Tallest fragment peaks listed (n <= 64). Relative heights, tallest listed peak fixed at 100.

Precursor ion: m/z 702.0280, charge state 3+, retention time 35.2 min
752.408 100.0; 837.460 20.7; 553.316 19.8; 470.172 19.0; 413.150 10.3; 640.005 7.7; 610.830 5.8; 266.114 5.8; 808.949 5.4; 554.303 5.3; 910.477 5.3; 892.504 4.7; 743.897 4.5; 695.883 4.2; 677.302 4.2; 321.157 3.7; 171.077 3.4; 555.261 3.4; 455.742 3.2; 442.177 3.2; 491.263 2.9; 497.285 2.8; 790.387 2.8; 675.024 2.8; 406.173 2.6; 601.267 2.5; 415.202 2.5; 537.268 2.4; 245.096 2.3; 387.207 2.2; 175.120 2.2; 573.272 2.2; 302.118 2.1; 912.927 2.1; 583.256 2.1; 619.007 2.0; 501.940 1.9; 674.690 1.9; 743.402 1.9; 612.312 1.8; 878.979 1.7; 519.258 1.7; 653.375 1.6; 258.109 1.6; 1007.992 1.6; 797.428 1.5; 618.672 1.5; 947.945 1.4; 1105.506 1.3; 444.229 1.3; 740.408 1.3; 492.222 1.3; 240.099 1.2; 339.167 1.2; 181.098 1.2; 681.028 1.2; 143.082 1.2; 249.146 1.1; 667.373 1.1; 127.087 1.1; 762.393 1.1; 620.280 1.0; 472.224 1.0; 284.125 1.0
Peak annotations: y1 175.120, y10 892.504, y12^2 553.316, y13^2 610.830, y14^2 667.373, y15^2 695.883, y16^2 752.408, y17^2 808.949, y18^2 837.460, y20^3 640.005, b3 284.125, b6 601.267, y16-H2O^2 743.402, y16-NH3^2 743.897, b3-H2O 266.114, b4-H2O 413.150, b5-H2O 470.172, b6-CH4SO 537.268, b6-H2O 583.256, a6 573.272, int(P[+15.9949]G-CO) 143.082, int(P[+15.9949]G) 171.077, int(PM[+15.9949]) 245.096, int(GPM[+15.9949]) 302.118, int(PM[+15.9949]GL) 415.202, int(P[+15.9949]GIDGR) 612.312
Putative IDs:
1. EGPM[+15.9949]GLP[+15.9949]GIDGRPGPIGPAGAR | weak

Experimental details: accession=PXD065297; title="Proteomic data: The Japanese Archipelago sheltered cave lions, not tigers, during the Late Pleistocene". Experimental condition: organism: Panthera leo; material: bone; setting: modern museum specimen; extract: ammonium bicarbonate extraction, trypsin digestion. Cleavage enzyme: trypsin. Peptides were fragmented with HCD and the spectra were recorded on Orbitrap Exploris 480.